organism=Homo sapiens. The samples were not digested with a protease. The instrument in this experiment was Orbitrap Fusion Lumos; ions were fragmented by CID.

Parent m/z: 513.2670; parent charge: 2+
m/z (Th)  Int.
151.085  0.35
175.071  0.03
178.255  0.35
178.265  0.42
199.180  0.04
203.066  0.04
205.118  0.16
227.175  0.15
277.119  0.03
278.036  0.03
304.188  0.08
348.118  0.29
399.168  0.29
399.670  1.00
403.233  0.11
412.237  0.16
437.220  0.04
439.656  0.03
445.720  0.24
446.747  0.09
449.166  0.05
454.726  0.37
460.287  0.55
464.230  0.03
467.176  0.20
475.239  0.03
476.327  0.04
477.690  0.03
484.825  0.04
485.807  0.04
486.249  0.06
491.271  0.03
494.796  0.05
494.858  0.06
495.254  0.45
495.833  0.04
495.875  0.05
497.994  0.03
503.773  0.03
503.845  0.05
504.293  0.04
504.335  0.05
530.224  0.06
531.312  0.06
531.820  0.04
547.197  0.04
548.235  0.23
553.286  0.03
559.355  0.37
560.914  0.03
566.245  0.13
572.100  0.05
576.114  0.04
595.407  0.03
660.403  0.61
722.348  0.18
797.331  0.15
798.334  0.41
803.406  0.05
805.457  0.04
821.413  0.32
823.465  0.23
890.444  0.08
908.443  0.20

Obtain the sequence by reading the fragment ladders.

The neutral mass calculated from the precursor m/z 513.2670 and charge 2+ is 1024.519 Da.

Series: y; read from: C-terminus; start: water plus a proton (19.018):
y2 205.118: +186.100 = perhaps S + V (order unknown)
y3 304.188: +99.070 = V
y4 460.287: +156.099 = R
y5 559.355: +99.068 = V
y6 660.403: +101.048 = T
y7 823.465: +163.062 = Y
Mass difference, last y ion to MH+: 202.06 = perhaps A + M, or C + V, or D + S (order unknown)

b ions in order from the N-terminus, measured from a proton (1.007):
b2 203.066: +202.059 = perhaps A + M, or C + V, or D + S (order unknown)
b4 467.176: +264.110 = perhaps T + Y (order unknown)
b5 566.245: +99.069 = V
b6 722.348: +156.103 = R
b7 821.413: +99.065 = V
b8 908.443: +87.030 = S
Last b ion to MH+ minus water: 99.07 = V

These steps get as far as <202.059>YTVRVSV, leaving the gaps open.

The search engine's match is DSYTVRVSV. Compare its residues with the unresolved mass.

DS accounts for the 202.059 gap (calc. 202.059).
Total: 1024.519 Da calculated, 1024.519 Da from the precursor.

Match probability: 99%
Fragment assignments:
660.403 y6+
460.287 y4+
559.355 y5+
454.726 b8++
821.413 b7+
348.118 b3-H2O+
445.720 b8-H2O++
823.465 y7+
548.235 b5-H2O+
908.443 b8+
467.176 b4+
722.348 b6+
205.118 y2+
412.237 y7++
566.245 b5+
403.233 y7-H2O++
446.747 y8-H2O++
304.188 y3+
449.166 b4-H2O+
803.406 b7-H2O+
203.066 b2+
805.457 y7-H2O+
175.071 a2+